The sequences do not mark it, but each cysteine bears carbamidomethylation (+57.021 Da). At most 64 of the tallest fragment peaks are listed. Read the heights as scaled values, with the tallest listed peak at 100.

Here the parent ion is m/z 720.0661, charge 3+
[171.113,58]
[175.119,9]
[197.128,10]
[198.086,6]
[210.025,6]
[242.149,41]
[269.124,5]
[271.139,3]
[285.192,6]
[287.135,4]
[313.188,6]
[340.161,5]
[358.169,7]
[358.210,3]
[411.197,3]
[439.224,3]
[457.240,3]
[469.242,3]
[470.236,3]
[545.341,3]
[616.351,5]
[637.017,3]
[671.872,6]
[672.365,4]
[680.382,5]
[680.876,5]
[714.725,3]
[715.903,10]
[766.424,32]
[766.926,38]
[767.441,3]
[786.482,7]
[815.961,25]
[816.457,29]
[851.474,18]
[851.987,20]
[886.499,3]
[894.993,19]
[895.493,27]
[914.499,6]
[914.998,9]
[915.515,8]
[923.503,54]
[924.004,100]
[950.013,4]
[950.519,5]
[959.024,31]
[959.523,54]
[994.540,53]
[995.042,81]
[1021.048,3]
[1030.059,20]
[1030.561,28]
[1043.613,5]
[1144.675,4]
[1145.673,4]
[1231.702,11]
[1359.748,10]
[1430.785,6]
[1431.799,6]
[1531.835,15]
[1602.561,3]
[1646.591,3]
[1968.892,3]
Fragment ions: y1 +R 175.12 | y4 +EIK 545.34 | y6 +IQ 786.48 | y7 +E 915.52 | y8 +K 1043.61 | y9 +T 1144.68 | y10 +S 1231.70 | y10++ 616.35 | y11 +Q 1359.75 | y11++ 680.38 | y12 +A 1430.79 | y12++ 715.90 | y13 +T 1531.84 | y13++ 766.42 | y14++ +V 815.96 | y15++ +A 851.47 | y16++ +S 894.99 | y17++ +G 923.50 | y18++ +A 959.02 | y19++ +A 994.54 | y20++ +A 1030.06 | b2 +VA 171.11 | b3 +A 242.15 | b4 +A 313.19 | b6 +GS 457.24 | y11-NH3++ 671.87 | y17-H2O++ 914.50 | y17-NH3++ 915.00 | y18-H2O++ 950.01 | y18-NH3++ 950.52 | y20-H2O++ 1021.05 | b6-H2O 439.22 | a4 285.19 | AQS-H2O internal 269.12 | AAAG internal 271.14 | AQS internal 287.14 | y13++ isotope 766.93 | y14++ isotope 816.46 | y16++ isotope 895.49 | y17++ isotope 924.00 | y18++ isotope 959.52 | y19++ isotope 995.04 | y20++ isotope 1030.56 | y9 isotope 1145.67 | y12 isotope 1431.80
Leading candidate: VAAAGSAVTAQSTKEIQEIKR
How sure: 99%
Molecular formula: C91H160N28O32; Calculated monoisotopic mass: 2157.1753 Da; Backbone bonds with an ion: 17 of 20; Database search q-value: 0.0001

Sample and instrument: The study's record names Leishmania tarentolae and Trypanosoma cruzi cruzi. enzyme=trypsin. Mass spectrometer used: Q Exactive.